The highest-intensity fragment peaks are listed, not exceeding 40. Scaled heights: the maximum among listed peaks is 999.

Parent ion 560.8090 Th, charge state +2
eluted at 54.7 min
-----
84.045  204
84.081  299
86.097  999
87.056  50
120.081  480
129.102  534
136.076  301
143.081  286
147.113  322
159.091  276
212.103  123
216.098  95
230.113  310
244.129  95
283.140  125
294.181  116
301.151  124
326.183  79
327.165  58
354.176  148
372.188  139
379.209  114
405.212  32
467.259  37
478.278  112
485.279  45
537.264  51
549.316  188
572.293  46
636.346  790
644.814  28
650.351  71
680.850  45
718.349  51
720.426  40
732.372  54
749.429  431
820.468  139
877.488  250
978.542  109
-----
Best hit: AATGAISAVFGR - 99%
PTMs: none
Error: -0.2 ppm
Intensity explained: 65%
Peak labels: 86.097 [Imm-L/I] | 120.081 [Imm-F] | 143.081 [b2] | 212.103 [internal ATG-18] | 230.113 [internal ATG] | 244.129 [b3] | 283.140 [b4-18] | 301.151 [b4] | 354.176 [b5-18] | 372.188 [b5] | 379.209 [y3] | 405.212 [internal SAVF] | 467.259 [b6-18] | 478.278 [y4] | 485.279 [b6] | 549.316 [y5] | 636.346 [y6] | 749.429 [y7] | 820.468 [y8] | 877.488 [y9] | 978.542 [y10]

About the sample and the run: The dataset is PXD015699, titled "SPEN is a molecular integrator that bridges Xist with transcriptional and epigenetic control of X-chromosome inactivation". Sample: Mus musculus. Conditions of this sample: material: nuclear extract; extract: GFP-trap immunoprecipitate. Protease for the digest: trypsin. Mass spectrometer: Q Exactive HF-X. Fragmentation method: HCD.